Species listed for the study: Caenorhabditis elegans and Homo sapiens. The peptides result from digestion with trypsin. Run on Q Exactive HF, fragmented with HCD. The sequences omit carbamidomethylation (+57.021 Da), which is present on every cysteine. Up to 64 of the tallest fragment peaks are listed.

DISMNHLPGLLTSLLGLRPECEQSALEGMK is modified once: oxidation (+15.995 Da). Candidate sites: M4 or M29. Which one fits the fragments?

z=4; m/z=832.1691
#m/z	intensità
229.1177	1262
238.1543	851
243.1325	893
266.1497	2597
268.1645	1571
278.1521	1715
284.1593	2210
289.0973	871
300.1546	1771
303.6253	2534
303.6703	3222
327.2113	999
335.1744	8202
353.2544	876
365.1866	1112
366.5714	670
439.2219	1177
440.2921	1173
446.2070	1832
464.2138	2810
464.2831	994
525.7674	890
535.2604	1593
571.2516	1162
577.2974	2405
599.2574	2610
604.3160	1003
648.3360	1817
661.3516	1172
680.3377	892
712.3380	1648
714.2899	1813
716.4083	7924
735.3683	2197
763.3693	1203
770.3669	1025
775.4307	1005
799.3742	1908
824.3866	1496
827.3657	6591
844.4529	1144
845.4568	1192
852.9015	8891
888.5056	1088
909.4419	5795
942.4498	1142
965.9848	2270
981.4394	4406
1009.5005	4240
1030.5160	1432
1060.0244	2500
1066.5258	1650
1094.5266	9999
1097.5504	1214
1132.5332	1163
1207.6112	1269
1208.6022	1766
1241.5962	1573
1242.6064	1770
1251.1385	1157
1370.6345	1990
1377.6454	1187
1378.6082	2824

On the basis of y3 at 335.1744, y15 2+ at 852.9015 and b10 at 1094.5266, the site that fits is M4, not M29. The modification is on M4: DISM(ox)NHLPGLLTSLLGLRPECEQSALEGMK.

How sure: very high
Identified fragments:
- 229.12: b2
- 243.13: internal LE
- 268.16: internal LPG
- 278.15: y2
- 300.15: internal LEG
- 327.21: internal GLR
- 335.17: y3
- 446.21: y4-H2O
- 464.21: y4
- 577.30: y5
- 604.32: b11 2+
- 648.34: y6
- 714.29: b6
- 735.37: y7
- 763.37: b7-CH4SO
- 799.37: a7
- 824.39: y14 2+
- 827.37: b7
- 852.90: y15 2+
- 909.44: y16 2+
- 965.98: y17 2+
- 981.44: b9
- 1009.50: y18 2+
- 1060.02: y19 2+
- 1066.53: a10
- 1094.53: b10
- 1207.61: b11
- 1378.61: y12